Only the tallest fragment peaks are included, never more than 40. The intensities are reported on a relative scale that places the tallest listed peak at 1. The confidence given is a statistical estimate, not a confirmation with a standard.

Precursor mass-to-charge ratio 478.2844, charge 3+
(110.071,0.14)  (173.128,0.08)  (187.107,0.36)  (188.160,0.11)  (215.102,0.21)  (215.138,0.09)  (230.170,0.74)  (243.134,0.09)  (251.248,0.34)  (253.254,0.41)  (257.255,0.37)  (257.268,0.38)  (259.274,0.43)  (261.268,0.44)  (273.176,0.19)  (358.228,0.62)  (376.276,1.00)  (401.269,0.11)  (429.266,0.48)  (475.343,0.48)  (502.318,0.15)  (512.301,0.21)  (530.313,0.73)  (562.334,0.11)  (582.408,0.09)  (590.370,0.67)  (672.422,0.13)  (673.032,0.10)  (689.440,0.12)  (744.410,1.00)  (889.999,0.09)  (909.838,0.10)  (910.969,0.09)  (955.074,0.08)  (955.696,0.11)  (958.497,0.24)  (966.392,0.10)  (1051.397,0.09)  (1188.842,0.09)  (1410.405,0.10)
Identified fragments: [(187.107, "int VD-CO"), (215.102, "int VD"), (230.170, "whole tag"), (358.228, "b1+"), (376.276, "y1+"), (401.269, "a2+"), (429.266, "b2+"), (475.343, "y2+"), (502.318, "a3+"), (512.301, "b3-H2O+"), (530.313, "b3+"), (590.370, "y3+"), (689.440, "y4+"), (744.410, "b5+"), (958.497, "b7+")]
Proposed sequence: [TMT6plex]-QATVDVDVK[TMT6plex] (secure)
Modifications: a TMT 6/10/11-plex tag on the N-terminus and a TMT 6/10/11-plex tag on K9; Formula: C57[13C]8H111N13[15N]2O20; Precursor error: -1.8 ppm; Share of listed intensity explained: 62%; Bonds covered: 7 of 8; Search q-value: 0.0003; Protein's organism: Mytilus galloprovincialis; Measured neutral mass: 1431.831 Da

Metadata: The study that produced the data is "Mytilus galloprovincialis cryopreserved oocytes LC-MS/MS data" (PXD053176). In terms of species, the sample is from Mytilus galloprovincialis. Experimental condition: material: oocytes; multiplexed conditions: seawater control, DMSO 1.5 M, ethylene glycol 1.5 M, each cryoprotectant with flash freezing or monitored slow freezing; fraction: 3. Peptides were generated by digestion with trypsin. The mass spectrometer used for acquisition was LTQ Orbitrap Elite.